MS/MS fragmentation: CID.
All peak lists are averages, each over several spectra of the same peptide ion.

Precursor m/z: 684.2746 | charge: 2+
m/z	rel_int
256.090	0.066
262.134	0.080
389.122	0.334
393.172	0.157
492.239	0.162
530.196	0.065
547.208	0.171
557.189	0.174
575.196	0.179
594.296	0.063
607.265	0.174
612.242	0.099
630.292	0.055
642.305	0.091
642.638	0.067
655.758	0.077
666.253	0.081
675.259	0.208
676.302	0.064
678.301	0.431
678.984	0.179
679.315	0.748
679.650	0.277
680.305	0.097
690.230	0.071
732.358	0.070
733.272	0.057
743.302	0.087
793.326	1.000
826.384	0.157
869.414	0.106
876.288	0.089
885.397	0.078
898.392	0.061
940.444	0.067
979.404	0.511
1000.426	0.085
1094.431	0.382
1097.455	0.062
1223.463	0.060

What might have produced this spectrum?
1) GSEDWDADVMDK	very high, 99%

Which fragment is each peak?
262.134 y2, 393.172 y3, 492.239 y4, 607.265 y5, 678.301 y6, 793.326 y7, 979.404 y8, 1094.431 y9, 1223.463 y10, 612.242 y10^2, 655.758 y11^2, 389.122 b4, 575.196 b5, 690.230 b6, 876.288 b8, 256.090 b3-H2O, 557.189 b5-H2O, 547.208 a5, 675.259 prec-H2O^2